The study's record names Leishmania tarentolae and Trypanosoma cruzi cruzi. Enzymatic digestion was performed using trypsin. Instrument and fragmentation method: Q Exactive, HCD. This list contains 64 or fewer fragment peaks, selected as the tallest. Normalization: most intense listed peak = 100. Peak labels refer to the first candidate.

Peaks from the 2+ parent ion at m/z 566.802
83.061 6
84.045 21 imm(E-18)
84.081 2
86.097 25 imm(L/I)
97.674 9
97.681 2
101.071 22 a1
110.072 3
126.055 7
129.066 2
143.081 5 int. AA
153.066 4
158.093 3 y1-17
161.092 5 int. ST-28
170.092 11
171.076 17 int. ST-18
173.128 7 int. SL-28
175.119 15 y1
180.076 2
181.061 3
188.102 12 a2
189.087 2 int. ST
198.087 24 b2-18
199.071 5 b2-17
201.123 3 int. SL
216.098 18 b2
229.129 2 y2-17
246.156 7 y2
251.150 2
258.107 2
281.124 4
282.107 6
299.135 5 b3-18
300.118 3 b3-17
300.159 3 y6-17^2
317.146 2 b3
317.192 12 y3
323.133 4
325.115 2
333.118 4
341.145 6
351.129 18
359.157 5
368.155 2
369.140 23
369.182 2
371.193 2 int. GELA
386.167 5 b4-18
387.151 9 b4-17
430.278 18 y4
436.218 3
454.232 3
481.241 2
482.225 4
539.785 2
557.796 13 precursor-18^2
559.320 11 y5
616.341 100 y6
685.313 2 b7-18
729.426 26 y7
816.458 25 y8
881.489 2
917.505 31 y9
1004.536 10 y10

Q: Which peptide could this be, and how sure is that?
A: QSTSLGELAAR
Certainty: high
Not ruled out: none close

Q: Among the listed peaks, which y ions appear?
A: y1, y2, y3, y4, y5, y6, y7, y8, y9 and y10.